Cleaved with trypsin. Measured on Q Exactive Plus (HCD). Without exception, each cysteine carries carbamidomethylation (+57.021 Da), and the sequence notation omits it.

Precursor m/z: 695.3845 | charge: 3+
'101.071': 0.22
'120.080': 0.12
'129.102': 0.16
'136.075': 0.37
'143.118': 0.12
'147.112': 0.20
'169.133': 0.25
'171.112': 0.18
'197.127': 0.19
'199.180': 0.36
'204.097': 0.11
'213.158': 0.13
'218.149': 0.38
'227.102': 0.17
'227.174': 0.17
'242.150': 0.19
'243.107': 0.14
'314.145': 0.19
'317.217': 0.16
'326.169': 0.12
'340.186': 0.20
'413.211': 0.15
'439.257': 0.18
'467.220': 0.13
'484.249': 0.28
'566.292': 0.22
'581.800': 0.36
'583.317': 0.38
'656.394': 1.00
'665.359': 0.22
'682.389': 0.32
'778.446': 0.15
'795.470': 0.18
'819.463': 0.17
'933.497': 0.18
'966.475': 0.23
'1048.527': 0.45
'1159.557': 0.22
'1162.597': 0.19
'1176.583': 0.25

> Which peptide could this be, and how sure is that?
VANQAVVLLQDNYPELVAK (confidence 0.99)

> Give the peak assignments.
y_6 656.394
y_9 1048.527
b_6 583.317
y_2 218.149
Imm-Y 136.075
LL-CO internal 199.180
b_7 682.389
b_5 484.249
y_10 1176.583
b_7-NH3 665.359
y_10-NH3 1159.557
Imm-Q 101.071
b_6-NH3 566.292
PEL internal 340.186
y_1 147.112
ANQ internal 314.145
LQ internal 242.150
PELV internal 439.257
y_8 933.497
b_2 171.112
b_8 795.470
LL internal 227.174
PE internal 227.102
y_7 819.463
y_1-H2O 129.102
y_3 317.217
b_4 413.211
b_8-NH3 778.446
NQ internal 243.107
b_5-NH3 467.220
VL internal 213.158
a_2 143.118

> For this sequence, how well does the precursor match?
Theoretical m/z = 695.3844, thus error = +0.2 ppm.

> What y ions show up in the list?
y1, y2, y3, y6, y7, y8, y9 and y10.